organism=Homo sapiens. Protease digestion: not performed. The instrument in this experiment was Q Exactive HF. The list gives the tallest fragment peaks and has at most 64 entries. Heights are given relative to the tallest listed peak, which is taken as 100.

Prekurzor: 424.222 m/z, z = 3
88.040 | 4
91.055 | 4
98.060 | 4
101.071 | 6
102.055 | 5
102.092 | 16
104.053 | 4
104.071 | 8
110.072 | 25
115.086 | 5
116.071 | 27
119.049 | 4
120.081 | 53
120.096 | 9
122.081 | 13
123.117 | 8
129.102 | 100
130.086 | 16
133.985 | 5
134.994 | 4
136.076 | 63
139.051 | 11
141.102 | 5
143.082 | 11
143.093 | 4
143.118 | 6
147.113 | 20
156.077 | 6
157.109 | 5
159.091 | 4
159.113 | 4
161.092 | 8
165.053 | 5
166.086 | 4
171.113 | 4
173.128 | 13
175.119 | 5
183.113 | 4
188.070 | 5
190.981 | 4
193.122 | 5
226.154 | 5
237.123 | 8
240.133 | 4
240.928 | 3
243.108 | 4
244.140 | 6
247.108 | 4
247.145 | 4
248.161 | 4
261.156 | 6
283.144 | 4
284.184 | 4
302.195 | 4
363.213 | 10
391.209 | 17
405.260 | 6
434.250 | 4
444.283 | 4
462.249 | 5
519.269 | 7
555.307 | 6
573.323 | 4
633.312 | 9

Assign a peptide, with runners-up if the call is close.
RSFAGNLNTYK - 0.99

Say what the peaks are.
immonium F = 120.081 | y1-H2O = 129.102 | y1-NH3 = 130.086 | immonium Y = 136.076 | y1 = 147.113 | int. AGN = 243.108 | b2 = 244.140 | a3 = 363.213 | b3 = 391.209 | a4 = 434.250 | b4 = 462.249 | b5 = 519.269 | b6 = 633.312

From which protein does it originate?
ATP-dependent 6-phosphofructokinase, platelet type (PFKP, Q01813), residues 385 to 395.